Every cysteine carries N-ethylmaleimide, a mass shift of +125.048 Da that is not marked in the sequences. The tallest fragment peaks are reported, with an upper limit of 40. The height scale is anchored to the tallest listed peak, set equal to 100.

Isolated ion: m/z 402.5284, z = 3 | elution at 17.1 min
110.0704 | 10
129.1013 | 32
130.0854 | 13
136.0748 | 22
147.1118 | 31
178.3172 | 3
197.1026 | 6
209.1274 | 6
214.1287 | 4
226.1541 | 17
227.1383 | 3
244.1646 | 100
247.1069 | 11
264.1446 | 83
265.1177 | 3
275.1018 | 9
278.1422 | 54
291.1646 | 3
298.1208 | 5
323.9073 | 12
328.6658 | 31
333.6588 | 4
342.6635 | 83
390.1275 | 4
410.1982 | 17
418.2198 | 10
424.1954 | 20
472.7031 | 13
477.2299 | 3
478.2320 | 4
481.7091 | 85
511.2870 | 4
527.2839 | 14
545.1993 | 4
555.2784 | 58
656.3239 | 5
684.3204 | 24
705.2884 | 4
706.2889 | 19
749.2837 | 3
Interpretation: GRFGHEYDPK (secure)
Modified residues: none
Precursor mass error: +0.7 ppm
Intensity explained: 73%
Cleavages seen: 7 of 9
Observed mass: 1204.563 Da
Interpreted peaks:
110.0704 | 10 Imm-H
129.1013 | 32 y1-H2O
130.0854 | 13 y1-NH3
136.0748 | 22 Imm-Y
147.1118 | 31 y1
178.3172 | 3 none
197.1026 | 6 b2-NH3
209.1274 | 6 none
214.1287 | 4 b2
226.1541 | 17 y2-H2O
227.1383 | 3 y2-NH3
244.1646 | 100 y2
247.1069 | 11 none
264.1446 | 83 none
265.1177 | 3 none
275.1018 | 9 none
278.1422 | 54 b5 2+
291.1646 | 3 none
298.1208 | 5 none
323.9073 | 12 none
328.6658 | 31 none
333.6588 | 4 b6-H2O 2+
342.6635 | 83 b6 2+
390.1275 | 4 none
410.1982 | 17 none
418.2198 | 10 b4
424.1954 | 20 b7 2+
472.7031 | 13 b8-H2O 2+
477.2299 | 3 none
478.2320 | 4 none
481.7091 | 85 b8 2+
511.2870 | 4 none
527.2839 | 14 a5
545.1993 | 4 int. HEYD
555.2784 | 58 b5
656.3239 | 5 a6
684.3204 | 24 b6
705.2884 | 4 none
706.2889 | 19 none
749.2837 | 3 none

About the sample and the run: The study's record names Yarrowia lipolytica and Rhodotorula toruloides. The protein sample was treated with trypsin for digestion. Fragmentation mode: HCD.